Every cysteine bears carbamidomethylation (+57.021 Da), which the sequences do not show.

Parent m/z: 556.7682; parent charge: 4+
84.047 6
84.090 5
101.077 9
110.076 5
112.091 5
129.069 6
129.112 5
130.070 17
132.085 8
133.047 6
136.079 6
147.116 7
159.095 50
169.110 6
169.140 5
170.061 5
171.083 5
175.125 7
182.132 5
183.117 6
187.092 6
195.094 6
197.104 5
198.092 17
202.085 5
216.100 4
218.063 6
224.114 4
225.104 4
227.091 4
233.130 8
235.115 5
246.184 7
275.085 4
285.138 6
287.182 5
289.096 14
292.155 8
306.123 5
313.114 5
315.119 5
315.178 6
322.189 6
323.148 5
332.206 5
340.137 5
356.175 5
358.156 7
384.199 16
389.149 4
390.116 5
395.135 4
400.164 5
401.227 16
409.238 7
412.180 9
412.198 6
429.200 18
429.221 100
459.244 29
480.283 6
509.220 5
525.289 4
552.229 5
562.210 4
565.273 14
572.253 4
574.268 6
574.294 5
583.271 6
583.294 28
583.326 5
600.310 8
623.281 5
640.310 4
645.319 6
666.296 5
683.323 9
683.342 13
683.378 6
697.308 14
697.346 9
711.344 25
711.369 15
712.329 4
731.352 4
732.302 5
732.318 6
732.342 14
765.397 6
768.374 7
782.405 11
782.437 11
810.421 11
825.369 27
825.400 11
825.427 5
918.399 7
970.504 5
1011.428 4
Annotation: 147.116 = y1 +K; 246.184 = y2 +V; 409.238 = y3 +Y; 480.283 = y4 +A; 640.310 = y5 +C; 697.346 = y6 +G; 768.374 = y7 +A; 825.400 = y8 +G; 315.178 = b3 +RGT; 429.221 = b4 +N; 583.294 = b6 +PG; 292.155 = b6^2; 711.344 = b7 +Q; 356.175 = b7^2; 810.421 = b8 +V; 623.281 = y5-17; 197.104 = b2-17; 412.198 = b4-17; 565.273 = b6-18; 129.112 = a1; 287.182 = a3; 401.227 = a4; 782.437 = a8; 289.096 = AGC internal; 395.135 = CAY internal; 84.047 = Imm-Q-17
Shortlist:
- RGTNPGQVTSNTWGAGCAYVK (confidence 99%)
Elemental formula: C94H146N30O31S; Calculated mass: 2223.0491 Da; Intensity explained: 36%; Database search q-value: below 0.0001
Another precursor seems to contribute: M[Oxidation]ICNDTWSADHFR, 3+, precursor 556.90. Ions: 322.189 = y2; 459.244 = y3; 574.268 = y4; 645.319 = y5; 732.342 = y6

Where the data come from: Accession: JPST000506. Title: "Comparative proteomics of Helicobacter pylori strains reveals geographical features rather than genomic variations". The sample: organism: Helicobacter pylori. Cleavage enzyme: trypsin.